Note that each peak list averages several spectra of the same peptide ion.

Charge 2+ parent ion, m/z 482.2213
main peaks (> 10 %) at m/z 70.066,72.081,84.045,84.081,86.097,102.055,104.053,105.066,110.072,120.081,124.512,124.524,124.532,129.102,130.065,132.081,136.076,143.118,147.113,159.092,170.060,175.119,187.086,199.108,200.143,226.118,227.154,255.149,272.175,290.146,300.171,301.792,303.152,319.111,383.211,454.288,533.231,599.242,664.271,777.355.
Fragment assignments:
ion	m/z
y(1)	175.119
y(2)	290.146
y(4)	533.231
y(5)	664.271
y(6)	777.355
b(2)	300.171
a(2)	272.175
Q-NH3 immonium	84.045
L/I immonium	86.097
M immonium	104.053
W immonium	159.092
Putative IDs:
* WIMQDDR - 99%
Monoisotopic mass: 962.4280 Da | Share of listed intensity explained: 45% | Bonds covered: 5 of 6 | Species: Escherichia coli

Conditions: The sample analysed here came from Escherichia coli. How were the ions fragmented? By HCD.